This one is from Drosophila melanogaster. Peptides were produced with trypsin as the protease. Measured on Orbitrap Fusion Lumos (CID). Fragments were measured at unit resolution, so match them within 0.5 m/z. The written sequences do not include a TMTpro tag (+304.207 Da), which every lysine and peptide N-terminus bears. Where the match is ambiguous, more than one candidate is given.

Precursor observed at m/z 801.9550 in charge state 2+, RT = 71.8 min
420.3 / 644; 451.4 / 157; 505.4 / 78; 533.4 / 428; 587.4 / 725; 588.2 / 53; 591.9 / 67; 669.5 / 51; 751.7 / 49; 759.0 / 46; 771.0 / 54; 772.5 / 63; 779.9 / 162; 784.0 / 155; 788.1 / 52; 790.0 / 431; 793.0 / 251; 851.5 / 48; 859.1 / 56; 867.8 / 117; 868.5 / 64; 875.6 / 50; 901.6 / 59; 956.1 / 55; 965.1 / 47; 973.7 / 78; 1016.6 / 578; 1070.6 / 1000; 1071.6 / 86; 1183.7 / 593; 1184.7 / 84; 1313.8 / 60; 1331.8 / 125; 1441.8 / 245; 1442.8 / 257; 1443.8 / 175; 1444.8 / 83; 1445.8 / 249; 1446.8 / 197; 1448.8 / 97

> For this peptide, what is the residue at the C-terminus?
That is arginine (R).

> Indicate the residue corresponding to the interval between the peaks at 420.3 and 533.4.
Measured gap 113.1 versus residue mass 113.1: a match to leucine or isoleucine (L/I).

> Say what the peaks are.
420.3 = b1 | 505.4 = a2 | 533.4 = b2 | 587.4 = y5 | 669.5 = b4-H2O | 772.5 = a5 | 793.0 = precursor-H2O++ | 901.6 = b6 | 973.7 = y9 | 1016.6 = b7 | 1070.6 = y10 | 1071.6 = y10 iso1 | 1183.7 = y11 | 1184.7 = y11 iso1 | 1313.8 = b10-H2O | 1331.8 = b10

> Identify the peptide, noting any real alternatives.
DIPGLTDTTIPR, confident

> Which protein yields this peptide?
Small ribosomal subunit protein eS6 (RpS6, P29327), residues 120 to 131; it is shared, with other genes numbering 1.

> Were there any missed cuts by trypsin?
There are none.

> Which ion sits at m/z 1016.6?
m/z 1016.6, ion b7, the first 7 residues (DIPGLTD), charge 1+.